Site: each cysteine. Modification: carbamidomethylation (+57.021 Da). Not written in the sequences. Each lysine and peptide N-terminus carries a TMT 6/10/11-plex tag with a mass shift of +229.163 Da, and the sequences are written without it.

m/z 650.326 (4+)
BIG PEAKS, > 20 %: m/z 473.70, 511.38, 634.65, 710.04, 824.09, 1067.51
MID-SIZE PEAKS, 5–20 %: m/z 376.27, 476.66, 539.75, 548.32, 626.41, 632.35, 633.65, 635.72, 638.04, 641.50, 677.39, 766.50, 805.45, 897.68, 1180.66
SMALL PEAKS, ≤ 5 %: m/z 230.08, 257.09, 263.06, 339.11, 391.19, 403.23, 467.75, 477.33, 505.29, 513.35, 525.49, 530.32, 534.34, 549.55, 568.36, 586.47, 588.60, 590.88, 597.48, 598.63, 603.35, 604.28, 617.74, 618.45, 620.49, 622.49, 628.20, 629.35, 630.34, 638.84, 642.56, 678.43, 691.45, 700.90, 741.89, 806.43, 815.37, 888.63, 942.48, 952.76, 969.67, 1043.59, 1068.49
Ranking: {"CSAEQFDLPQDHLWEHK": "almost certain, 99%"}
Mods: only the fixed ones | Chemical formula: C110[13C]8H174N28[15N]2O34S | Intensity explained: 67% | Bond coverage: 10 of 16 | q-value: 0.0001 | Organism: Homo sapiens | Stretches of unproven order: C1-S2, P9-Q10, D11-E15
Ions assigned: 376.27 = y1, 513.35 = y2, 597.48 = y7^2, 710.04 = y9^2, 473.70 = y9^3, 766.50 = y10^2, 511.38 = y10^3, 824.09 = y11^2, 897.68 = y12^2, 641.50 = y13^3, 477.33 = b2, 548.32 = b3, 677.39 = b4, 805.45 = b5, 1067.51 = b7, 1180.66 = b8, 590.88 = b8^2, 1043.59 = b15^2, 678.43 = b4 isotope, 806.43 = b5 isotope, 1068.49 = b7 isotope

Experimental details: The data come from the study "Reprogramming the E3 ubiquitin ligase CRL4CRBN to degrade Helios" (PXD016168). The sample was taken from Homo sapiens. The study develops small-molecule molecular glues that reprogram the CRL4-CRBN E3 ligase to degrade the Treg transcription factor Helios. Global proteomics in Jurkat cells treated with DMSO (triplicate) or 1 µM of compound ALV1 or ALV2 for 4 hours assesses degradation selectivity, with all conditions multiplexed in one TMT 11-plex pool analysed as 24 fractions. The sample: run type: fraction series; strain: Jurkat; material: cells; health: T-cell acute lymphoblastic leukemia cell line; time: 4 hours; tmt channels: vehicle (DMSO) x3, ALV1 1 µM, ALV2 1 µM; fraction: 11. Enzyme: trypsin. Instrument and fragmentation method: Orbitrap Fusion Lumos, CID. Fragments were measured at unit resolution, so match them within 0.5 m/z.